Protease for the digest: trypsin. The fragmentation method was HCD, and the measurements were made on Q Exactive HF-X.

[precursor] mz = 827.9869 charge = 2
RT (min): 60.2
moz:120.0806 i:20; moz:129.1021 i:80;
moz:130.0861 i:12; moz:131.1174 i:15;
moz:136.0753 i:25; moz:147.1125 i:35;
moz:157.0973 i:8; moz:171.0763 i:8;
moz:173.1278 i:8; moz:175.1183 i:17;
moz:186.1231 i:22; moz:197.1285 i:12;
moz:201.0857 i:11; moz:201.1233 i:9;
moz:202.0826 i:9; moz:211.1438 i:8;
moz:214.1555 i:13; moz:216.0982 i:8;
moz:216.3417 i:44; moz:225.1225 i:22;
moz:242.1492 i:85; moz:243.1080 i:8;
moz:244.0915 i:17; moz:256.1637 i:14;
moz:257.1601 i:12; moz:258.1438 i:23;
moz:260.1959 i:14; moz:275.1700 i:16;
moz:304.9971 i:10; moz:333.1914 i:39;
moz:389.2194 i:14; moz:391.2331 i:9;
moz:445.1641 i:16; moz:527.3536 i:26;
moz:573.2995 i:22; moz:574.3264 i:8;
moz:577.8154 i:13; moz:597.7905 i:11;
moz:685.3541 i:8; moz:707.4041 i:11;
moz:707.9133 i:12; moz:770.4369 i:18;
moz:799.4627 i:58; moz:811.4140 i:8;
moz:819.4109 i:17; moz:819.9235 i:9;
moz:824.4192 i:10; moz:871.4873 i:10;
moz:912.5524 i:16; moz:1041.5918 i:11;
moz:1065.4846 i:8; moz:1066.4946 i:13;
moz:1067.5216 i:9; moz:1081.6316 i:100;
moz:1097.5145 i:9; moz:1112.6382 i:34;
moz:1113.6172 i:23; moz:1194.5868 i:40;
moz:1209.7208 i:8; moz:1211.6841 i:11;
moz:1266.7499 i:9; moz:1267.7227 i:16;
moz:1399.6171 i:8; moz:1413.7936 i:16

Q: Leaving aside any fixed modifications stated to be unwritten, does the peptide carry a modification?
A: Modifications to report: none.

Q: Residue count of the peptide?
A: Residues: 15.

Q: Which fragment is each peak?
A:
120.0806,imm F
129.1021,y1-H2O
130.0861,y1-NH3
147.1125,y1
214.1555,a2
225.1225,b2-NH3
242.1492,b2
243.1080,int. AGN
257.1601,y2-H2O
258.1438,y2-NH3
275.1700,y2
333.1914,int. FGK
389.2194,b3
574.3264,b5
577.8154,b11(2+)
707.4041,y13(2+)
871.4873,y8
1081.6316,y10
1209.7208,y11
1266.7499,y12
1267.7227,b12
1413.7936,y13

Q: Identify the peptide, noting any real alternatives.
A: IQFGKPLAGNQLIQK, firm

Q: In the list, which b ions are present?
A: b2, b3, b5, b11 and b12.

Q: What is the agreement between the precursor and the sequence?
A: The calculated value is m/z 827.9856, and the resulting error is +1.6 ppm.

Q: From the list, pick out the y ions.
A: y1, y2, y8, y10, y11, y12 and y13.